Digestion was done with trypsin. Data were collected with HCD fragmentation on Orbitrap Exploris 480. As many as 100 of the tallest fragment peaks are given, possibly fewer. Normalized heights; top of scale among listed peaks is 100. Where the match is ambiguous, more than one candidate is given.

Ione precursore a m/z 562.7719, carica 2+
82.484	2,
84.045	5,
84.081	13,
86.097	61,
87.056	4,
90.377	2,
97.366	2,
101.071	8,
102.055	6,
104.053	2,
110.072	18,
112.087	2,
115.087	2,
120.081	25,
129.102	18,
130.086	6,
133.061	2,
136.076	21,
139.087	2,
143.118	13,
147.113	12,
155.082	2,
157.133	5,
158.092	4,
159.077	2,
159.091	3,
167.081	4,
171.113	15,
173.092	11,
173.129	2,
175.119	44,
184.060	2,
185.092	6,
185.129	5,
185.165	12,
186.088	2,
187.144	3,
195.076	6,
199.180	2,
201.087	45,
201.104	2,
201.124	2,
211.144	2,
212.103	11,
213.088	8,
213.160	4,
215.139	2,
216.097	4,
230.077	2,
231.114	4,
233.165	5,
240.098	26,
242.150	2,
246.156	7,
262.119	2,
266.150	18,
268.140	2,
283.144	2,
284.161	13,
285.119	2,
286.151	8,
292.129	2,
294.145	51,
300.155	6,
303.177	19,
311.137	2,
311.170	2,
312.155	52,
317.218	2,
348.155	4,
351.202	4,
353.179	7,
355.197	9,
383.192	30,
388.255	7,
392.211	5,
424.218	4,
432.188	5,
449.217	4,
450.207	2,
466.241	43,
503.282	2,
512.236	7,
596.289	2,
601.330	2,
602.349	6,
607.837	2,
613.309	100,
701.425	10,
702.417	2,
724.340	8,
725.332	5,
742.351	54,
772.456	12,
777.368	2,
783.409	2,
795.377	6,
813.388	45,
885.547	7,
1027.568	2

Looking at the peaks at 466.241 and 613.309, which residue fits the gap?
Gap 147.068: phenylalanine (F), residue mass 147.068.

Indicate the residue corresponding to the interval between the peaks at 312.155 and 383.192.
The difference is 71.037, which corresponds to alanine (A), residue mass 71.037.

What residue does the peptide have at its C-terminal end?
Arginine (R).

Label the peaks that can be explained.
84.045 = a1; 101.071 = immonium Q; 102.055 = immonium E; 112.087 = immonium R-17; 120.081 = immonium F; 136.076 = immonium Y; 143.118 = internal-VA-28; 158.092 = y1-17; 171.113 = internal-VA; 173.092 = internal-AE-28; 173.129 = internal-TV-28; 175.119 = y1; 185.092 = a2; 195.076 = b2-18; 201.087 = internal-AE; 201.124 = internal-TV; 213.088 = b2; 283.144 = internal-FY-28; 284.161 = a3; 286.151 = y2-17; 292.129 = internal-YQ; 294.145 = b3-18; 300.155 = internal-VAE; 303.177 = y2; 311.137 = internal-FY; 312.155 = b3; 348.155 = internal-AEF; 355.197 = a4; 383.192 = b4; 449.217 = y3-17; 466.241 = y3; 512.236 = b5; 596.289 = y4-17; 613.309 = y4; 724.340 = y5-18; 725.332 = y5-17; 742.351 = y5; 795.377 = y6-18; 813.388 = y6

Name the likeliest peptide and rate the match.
{"[-17.0265]-QTVAEFYQR": 0.99}

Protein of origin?
Cobaltochelatase subunit CobS (Pden_2189, A1B437), residues 301 to 309.

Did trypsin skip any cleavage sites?
None present.

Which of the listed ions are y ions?
y1, y2, y3, y4, y5 and y6.